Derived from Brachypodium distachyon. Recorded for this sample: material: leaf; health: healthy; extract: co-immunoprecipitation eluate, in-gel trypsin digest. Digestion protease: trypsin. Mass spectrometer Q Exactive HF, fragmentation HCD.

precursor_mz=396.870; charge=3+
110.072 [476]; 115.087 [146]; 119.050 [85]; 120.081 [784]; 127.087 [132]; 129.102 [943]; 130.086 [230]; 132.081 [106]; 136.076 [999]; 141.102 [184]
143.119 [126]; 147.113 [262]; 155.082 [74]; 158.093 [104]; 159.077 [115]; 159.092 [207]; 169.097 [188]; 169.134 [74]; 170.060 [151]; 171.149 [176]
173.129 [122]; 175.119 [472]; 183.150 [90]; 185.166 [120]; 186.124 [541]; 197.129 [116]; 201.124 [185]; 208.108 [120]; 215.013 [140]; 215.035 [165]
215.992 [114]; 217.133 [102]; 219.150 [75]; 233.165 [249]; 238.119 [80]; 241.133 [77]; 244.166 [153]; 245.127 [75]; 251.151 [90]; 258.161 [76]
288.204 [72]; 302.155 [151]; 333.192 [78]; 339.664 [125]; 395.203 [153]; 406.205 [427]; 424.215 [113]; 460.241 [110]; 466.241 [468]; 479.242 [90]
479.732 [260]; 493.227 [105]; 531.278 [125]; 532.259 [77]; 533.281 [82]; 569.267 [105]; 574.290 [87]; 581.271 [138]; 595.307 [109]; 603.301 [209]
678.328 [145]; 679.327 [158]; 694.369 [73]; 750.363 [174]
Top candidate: NVQPFHAGYR - almost certain
PTMs: none
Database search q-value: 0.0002
Protein match: Amidophosphoribosyltransferase (LOC100836433, I1HTV3)
Organism: Brachypodium distachyon
Stretches of unproven order: N1-Q3, G8-Y9
Marked peaks: imm Y = 136.076; imm F = 120.081; a2 = 186.124; imm H = 110.072; y1 = 175.119; y4 = 466.241; y8-NH3(2+) = 479.732; y5 = 603.301; y6 = 750.363; y3 = 395.203; y5(2+) = 302.155; y7(2+) = 424.215; b5-NH3 = 569.267; y1-NH3 = 158.093; internal PF-CO = 217.133; internal PF = 245.127